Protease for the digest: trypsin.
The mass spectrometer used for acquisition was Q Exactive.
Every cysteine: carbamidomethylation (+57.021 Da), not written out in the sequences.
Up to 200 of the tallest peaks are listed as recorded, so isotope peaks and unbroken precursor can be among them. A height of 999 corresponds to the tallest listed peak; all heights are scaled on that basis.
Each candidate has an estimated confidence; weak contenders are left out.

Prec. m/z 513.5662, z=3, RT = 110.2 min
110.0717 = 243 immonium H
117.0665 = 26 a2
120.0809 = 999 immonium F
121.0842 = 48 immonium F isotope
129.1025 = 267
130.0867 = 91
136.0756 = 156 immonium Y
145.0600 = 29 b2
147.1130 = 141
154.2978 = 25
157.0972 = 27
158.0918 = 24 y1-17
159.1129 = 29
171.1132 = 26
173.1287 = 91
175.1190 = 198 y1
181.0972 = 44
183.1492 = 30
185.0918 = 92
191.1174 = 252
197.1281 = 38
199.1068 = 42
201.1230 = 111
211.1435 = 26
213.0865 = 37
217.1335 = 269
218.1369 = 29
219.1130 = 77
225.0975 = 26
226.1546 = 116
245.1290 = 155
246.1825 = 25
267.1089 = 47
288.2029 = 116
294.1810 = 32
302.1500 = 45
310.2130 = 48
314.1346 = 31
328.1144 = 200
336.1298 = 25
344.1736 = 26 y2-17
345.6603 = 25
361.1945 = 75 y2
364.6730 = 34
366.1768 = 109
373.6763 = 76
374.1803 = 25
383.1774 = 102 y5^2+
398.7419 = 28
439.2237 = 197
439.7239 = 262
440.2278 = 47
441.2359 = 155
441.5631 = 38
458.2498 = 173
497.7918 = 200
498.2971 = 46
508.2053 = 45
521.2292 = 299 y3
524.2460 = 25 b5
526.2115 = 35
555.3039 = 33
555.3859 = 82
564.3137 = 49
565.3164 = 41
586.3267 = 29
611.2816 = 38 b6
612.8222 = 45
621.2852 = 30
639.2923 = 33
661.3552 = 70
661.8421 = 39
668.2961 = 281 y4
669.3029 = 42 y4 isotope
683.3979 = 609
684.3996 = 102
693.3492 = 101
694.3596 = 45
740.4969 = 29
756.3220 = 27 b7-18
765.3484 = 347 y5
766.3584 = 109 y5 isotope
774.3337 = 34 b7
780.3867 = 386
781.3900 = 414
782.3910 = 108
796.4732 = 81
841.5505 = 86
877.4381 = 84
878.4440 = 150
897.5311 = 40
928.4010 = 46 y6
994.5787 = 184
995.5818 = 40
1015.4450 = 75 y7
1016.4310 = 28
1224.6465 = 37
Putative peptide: GSIEHSYPFCWR (99%)
Error: -0.3 ppm | Bond coverage: 8 of 11